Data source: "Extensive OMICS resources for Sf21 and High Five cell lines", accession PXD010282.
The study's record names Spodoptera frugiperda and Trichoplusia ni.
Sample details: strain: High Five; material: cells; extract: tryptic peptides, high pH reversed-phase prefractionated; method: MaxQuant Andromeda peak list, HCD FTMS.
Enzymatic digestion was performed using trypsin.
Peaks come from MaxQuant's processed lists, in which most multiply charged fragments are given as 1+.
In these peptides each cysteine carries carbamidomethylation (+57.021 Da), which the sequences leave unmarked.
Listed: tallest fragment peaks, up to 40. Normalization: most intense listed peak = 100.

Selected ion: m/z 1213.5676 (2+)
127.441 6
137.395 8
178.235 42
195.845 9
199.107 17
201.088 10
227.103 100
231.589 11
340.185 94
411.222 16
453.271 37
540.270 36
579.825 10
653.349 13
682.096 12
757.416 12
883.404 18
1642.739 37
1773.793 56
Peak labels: [(201.088, "b2"), (340.185, "int(PEI)"), (411.222, "y3"), (453.271, "int(PEII)"), (540.270, "b5"), (653.349, "b6"), (883.404, "y7"), (1642.739, "y14"), (1773.793, "y15")]
Top hit: AEPEIIMSTNQSEIDEDITYK
Confidence in the match: probable
Modifications: none; Chemical formula: C103H164N24O41S; Theoretical neutral mass: 2425.1207 Da; Mass error: -0.0 ppm; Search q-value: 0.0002; From protein: Uncharacterized protein LOC113503390 (LOC113503390, A0A7E5WL96); Position in protein: 674-694